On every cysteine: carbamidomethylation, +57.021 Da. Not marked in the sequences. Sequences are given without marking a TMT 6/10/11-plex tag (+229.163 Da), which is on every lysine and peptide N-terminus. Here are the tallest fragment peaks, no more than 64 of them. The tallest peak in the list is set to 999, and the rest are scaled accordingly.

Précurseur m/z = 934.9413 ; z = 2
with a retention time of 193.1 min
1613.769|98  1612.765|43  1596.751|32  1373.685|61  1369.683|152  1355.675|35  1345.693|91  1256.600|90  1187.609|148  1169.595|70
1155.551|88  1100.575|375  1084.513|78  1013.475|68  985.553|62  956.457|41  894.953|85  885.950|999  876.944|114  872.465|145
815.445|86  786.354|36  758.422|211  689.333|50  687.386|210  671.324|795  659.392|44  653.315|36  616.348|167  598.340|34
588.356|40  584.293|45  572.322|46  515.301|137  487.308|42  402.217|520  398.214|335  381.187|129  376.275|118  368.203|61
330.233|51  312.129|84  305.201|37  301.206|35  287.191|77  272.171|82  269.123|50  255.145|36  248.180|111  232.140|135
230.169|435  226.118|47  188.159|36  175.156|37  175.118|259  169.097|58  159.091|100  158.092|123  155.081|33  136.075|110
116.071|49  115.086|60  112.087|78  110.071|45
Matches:
1. GDLTAAGGLDSWPS[Phospho]GR, 0.99
Modifications: phosphorylation on S14 | Intensity explained: 78% | Backbone bonds with an ion: 14 of 15 | Protein match: Flagellar associated protein (CHLRE_03g144887v5, A0A2K3DV63) | Residues: 1273-1288 | Species: Chlamydomonas reinhardtii | Precursor neutral mass: 1867.868 Da
Peak annotations: 885.950 is p-H3PO4++; 671.324 is y6-H3PO4; 402.217 is b2; 230.169 is tag ion; 1100.575 is b10; 398.214 is y4-H3PO4; 175.118 is y1; 758.422 is b6; 687.386 is b5; 616.348 is b4; 1369.683 is y14-H3PO4; 1187.609 is b11; 872.465 is b8; 515.301 is b3; 232.140 is y2; 158.092 is y1-NH3; 159.091 is imm W; 1345.693 is a12; 1256.600 is y13-H3PO4; 1155.551 is y12-H3PO4; 815.445 is b7; 112.087 is imm R-NH3; 1084.513 is y11-H3PO4; 287.191 is b1; 1169.595 is b11-H2O; 1013.475 is y10-H3PO4; 985.553 is b9; 1373.685 is b12; 584.293 is y5-H3PO4; 659.392 is a5; 487.308 is a3; 956.457 is y9-H3PO4; 588.356 is a4; 786.354 is y7-H3PO4; 1355.675 is b12-H2O; 598.340 is b4-H2O

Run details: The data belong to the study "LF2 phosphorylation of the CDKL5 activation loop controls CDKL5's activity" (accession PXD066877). The sample derives from Chlamydomonas reinhardtii. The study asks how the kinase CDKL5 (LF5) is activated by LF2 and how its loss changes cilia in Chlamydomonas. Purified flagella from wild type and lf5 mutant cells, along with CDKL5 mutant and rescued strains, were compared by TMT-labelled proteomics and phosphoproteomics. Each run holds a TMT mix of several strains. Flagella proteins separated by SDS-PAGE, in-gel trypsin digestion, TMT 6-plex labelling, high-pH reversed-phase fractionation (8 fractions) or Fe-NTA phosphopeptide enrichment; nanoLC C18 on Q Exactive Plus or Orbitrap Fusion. Experimental condition: method: TMT 6-plex, Q Exactive Plus. The peptides result from digestion with trypsin. The fragments were produced by HCD.